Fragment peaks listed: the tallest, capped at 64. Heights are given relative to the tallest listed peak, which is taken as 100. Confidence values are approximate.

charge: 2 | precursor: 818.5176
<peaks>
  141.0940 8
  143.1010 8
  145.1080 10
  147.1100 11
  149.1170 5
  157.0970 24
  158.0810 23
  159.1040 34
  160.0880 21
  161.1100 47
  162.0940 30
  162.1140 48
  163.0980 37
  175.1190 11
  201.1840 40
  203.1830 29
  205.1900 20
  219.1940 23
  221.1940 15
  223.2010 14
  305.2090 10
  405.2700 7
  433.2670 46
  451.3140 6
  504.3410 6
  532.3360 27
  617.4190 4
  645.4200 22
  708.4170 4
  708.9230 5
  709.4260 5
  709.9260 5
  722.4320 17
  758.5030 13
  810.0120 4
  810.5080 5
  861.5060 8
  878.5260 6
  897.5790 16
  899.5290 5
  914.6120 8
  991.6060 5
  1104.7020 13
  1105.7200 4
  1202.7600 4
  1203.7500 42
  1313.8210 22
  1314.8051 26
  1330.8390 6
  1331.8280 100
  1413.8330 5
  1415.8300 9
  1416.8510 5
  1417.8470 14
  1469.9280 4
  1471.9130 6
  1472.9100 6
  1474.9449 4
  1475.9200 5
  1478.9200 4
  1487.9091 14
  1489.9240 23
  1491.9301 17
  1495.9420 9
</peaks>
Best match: [iTRAQ8plex]-QVLIRPSSK[iTRAQ8plex]
Reliability: 99%
Elemental formula: C59[13C]14H130N20[15N]2O19; Share of listed intensity explained: 26%; Cleavages seen: 6 of 8; Taxon: Phaeodactylum tricornutum
Fragment ions: intact tag = 305.2090 | a1 = 405.2700 | b1 = 433.2670 | y1 = 451.3140 | a2 = 504.3410 | b2 = 532.3360 | a3 = 617.4190 | b3 = 645.4200 | y4 = 722.4320 | b4 = 758.5030 | precursor-NH3++ = 810.0120 | precursor-NH3++ M+1 = 810.5080 | y5-NH3 = 861.5060 | y5 = 878.5260 | b5-NH3 = 897.5790 | b5 = 914.6120 | y6 = 991.6060 | y7 = 1104.7020 | y8 = 1203.7500

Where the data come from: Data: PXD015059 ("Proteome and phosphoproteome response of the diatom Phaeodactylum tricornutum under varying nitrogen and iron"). Sample origin: Phaeodactylum tricornutum. Experimental condition: material: cells. The peptides come from proteins digested with trypsin. Source instrument: LTQ Orbitrap Velos.